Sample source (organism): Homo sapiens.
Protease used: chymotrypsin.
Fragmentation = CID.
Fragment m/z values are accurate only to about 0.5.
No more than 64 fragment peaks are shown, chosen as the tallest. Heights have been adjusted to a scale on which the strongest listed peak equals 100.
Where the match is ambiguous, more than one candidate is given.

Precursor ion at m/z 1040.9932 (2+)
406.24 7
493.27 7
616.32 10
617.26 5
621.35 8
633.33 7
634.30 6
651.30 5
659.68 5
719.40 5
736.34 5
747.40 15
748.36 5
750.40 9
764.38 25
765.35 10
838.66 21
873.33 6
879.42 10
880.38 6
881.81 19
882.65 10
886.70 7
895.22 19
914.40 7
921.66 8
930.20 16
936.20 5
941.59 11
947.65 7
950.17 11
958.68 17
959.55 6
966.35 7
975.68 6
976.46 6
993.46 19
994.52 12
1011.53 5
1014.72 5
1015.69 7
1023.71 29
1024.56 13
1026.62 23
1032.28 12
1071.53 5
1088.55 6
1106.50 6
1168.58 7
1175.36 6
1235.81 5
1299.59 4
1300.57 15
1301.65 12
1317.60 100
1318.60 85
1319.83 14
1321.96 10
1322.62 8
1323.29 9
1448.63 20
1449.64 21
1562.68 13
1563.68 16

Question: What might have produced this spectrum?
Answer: {"YEILNMPNLNEEQRNGF": "99%"}

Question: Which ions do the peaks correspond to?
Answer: 406.24 is b3, 493.27 is y4, 616.32 is b5-NH3, 617.26 is b5-NH3 isotope, 621.35 is y5, 633.33 is b5, 736.34 is a6, 747.40 is b6-NH3, 748.36 is b6-NH3 isotope, 750.40 is y6, 764.38 is b6, 765.35 is b6 isotope, 838.66 is y14²⁺, 879.42 is y7, 880.38 is y7 isotope, 895.22 is y15²⁺, 958.68 is b16²⁺, 993.46 is y8, 994.52 is y8 isotope, 1032.28 is prec-H2O²⁺, 1071.53 is b9-NH3, 1106.50 is y9, 1299.59 is y11-H2O, 1300.57 is y11-NH3, 1301.65 is y11-NH3 isotope, 1317.60 is y11, 1318.60 is y11 isotope, 1448.63 is y12, 1449.64 is y12 isotope, 1562.68 is y13

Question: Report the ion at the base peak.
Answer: Peak at m/z 1317.60, assigned y11: the last 11 residues (PNLNEEQRNGF), charge 1+.

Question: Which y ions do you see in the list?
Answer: y4, y5, y6, y7, y8, y9, y11, y12, y13, y14 and y15.